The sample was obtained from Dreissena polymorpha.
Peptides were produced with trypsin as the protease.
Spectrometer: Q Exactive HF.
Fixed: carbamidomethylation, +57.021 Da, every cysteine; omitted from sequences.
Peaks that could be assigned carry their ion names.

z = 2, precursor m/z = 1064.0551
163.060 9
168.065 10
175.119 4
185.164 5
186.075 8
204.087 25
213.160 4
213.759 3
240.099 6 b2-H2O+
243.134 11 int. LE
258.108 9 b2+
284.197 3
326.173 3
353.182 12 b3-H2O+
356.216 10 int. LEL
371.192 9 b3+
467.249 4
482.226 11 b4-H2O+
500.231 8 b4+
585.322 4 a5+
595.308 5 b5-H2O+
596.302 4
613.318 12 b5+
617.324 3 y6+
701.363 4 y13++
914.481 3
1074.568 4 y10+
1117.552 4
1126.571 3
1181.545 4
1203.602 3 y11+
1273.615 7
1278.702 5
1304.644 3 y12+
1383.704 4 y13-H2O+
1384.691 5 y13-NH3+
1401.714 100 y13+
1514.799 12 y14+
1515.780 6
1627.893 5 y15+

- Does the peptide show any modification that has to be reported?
  None.

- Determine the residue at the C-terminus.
  K, lysine.

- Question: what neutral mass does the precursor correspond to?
  2126.096 Da = 2 × (m/z − 1.00728).

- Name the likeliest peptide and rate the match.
  EQLELIPTEAMVRPGQTSK
P(correct): 99%

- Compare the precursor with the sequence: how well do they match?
  Error -4.0 ppm vs. calculated m/z 1064.0594.

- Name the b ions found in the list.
  b2, b3, b4 and b5.